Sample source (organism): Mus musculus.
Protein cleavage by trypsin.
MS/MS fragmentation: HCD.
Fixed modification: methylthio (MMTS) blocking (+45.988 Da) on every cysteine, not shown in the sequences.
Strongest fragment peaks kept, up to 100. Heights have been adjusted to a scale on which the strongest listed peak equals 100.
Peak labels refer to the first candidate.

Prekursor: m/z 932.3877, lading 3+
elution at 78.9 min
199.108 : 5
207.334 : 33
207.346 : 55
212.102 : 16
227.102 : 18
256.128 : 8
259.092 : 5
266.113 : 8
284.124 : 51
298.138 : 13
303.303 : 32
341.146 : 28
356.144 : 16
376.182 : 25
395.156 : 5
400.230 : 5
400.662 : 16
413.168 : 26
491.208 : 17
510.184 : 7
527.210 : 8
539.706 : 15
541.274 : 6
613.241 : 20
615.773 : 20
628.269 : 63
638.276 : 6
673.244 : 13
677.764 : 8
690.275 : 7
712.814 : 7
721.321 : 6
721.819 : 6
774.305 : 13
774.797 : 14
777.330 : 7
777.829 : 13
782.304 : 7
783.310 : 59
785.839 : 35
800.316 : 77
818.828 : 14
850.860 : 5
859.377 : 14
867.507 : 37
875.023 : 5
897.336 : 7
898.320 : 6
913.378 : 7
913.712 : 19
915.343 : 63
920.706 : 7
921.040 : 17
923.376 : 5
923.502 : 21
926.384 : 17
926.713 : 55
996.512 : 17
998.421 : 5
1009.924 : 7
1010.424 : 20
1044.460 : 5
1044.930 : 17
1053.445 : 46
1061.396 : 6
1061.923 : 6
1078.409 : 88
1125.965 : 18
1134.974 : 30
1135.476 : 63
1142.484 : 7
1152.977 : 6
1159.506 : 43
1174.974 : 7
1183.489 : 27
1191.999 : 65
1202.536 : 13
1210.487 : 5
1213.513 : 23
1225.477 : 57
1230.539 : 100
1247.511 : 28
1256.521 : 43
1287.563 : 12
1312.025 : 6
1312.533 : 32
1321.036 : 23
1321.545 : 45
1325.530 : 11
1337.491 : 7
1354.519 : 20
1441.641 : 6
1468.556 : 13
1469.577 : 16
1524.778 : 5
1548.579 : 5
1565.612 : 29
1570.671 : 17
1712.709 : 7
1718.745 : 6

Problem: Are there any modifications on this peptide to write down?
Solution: None.

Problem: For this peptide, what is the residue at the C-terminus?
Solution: The residue is lysine (K).

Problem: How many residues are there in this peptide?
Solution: The peptide has 24 residues.

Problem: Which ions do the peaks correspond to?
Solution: {"1230.539": "b11", "1078.409": "y9", "800.316": "y7", "1191.999": "y20++", "1135.476": "y19++ iso1", "628.269": "y5", "915.343": "y8", "783.310": "y13++", "1225.477": "y10", "926.713": "p-NH3+++", "284.124": "b3", "1053.445": "y18++", "1321.545": "y22++ iso1", "1256.521": "y21++", "1159.506": "b10", "785.839": "b14++", "1312.533": "y22-NH3++", "1134.974": "y19++", "1565.612": "y13", "341.146": "int(PNE)", "1247.511": "y21-H2O++", "1183.489": "y20-NH3++", "413.168": "b4", "376.182": "y3", "1213.513": "b11-NH3", "1321.036": "y22++", "615.773": "b11++", "613.241": "y10++", "1354.519": "y11", "913.712": "y23+++ iso1", "227.102": "int(PE)", "1125.965": "y19-H2O++", "1044.930": "y18-NH3++", "491.208": "y4", "1570.671": "b14", "926.384": "p-H2O+++", "400.662": "y7++", "212.102": "int(PN)", "356.144": "int(PEE)", "539.706": "y9++", "859.377": "b15++", "818.828": "y14++", "774.797": "y13-NH3++", "298.138": "int(PEA)", "774.305": "y13-H2O++", "673.244": "b6-NH3", "1468.556": "y12", "1202.536": "a11", "777.829": "b14-NH3++ iso1", "256.128": "a3", "527.210": "b5", "266.113": "b3-H2O", "677.764": "y11++", "1142.484": "b10-NH3", "913.378": "y23+++", "1009.924": "y17++", "782.304": "y7-H2O", "510.184": "b5-NH3", "777.330": "b14-NH3++", "897.336": "y8-H2O", "690.275": "b6", "712.814": "b13-NH3++", "1337.491": "y11-NH3", "721.819": "b13++ iso1", "638.276": "int(PEAPNE)", "898.320": "y8-NH3", "721.321": "b13++", "1152.977": "b20++", "1441.641": "b13", "1312.025": "y22-H2O++", "998.421": "b17++", "1210.487": "b21++", "395.156": "b4-H2O", "850.860": "b15-NH3++", "1548.579": "y13-NH3", "199.108": "int(PE-CO)", "259.092": "int(EE)"}

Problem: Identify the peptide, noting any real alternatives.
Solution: {"GPEENYSRPEAPNEFYDGDHDNDK": 0.99}